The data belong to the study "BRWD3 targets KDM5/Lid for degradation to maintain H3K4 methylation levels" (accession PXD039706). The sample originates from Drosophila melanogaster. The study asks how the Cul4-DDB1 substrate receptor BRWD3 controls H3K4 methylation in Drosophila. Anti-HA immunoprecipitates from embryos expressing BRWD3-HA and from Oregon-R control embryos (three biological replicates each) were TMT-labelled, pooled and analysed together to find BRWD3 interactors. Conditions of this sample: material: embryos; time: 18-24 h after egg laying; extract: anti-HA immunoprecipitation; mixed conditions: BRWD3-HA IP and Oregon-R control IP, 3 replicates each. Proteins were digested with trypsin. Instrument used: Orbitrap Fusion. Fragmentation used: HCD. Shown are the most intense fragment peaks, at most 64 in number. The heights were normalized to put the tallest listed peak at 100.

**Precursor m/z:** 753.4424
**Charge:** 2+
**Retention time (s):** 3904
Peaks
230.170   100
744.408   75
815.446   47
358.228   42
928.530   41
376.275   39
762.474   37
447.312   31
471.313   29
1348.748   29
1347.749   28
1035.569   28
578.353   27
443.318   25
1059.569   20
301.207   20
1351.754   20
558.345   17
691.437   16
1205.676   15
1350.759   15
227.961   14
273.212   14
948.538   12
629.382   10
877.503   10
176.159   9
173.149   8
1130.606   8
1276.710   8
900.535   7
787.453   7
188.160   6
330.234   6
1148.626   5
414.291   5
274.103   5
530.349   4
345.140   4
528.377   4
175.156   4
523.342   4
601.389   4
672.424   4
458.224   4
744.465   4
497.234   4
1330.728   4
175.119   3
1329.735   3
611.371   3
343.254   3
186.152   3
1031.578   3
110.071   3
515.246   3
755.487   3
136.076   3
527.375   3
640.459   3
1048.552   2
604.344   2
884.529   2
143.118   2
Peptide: [TMT6plex]-AGISADALMAK[TMT6plex]
Confidence: very strong
Mods: a TMT 6/10/11-plex tag on the N-terminus and a TMT 6/10/11-plex tag on K11 | Elemental formula: C60[13C]8H118N14[15N]2O19S | Calculated monoisotopic mass: 1504.8689 Da | Mass error: +0.9 ppm | Matched intensity: 77% | Backbone bonds with an ion: 10 of 10 | Order taken from the database: none
Assigned peaks:
230.170  cleaved tag
273.212  a1
274.103  int. SAD
301.207  b1
330.234  a2
345.140  int. SADA
358.228  b2
376.275  y1
443.318  a3
447.312  y2
471.313  b3
530.349  a4
558.345  b4
578.353  y3
601.389  a5
611.371  b5-H2O
629.382  b5
691.437  y4
744.408  b6
762.474  y5
787.453  a7
815.446  b7
877.503  y6
900.535  a8
928.530  b8
948.538  y7
1031.578  a9
1035.569  y8
1059.569  b9
1130.606  b10
1205.676  y10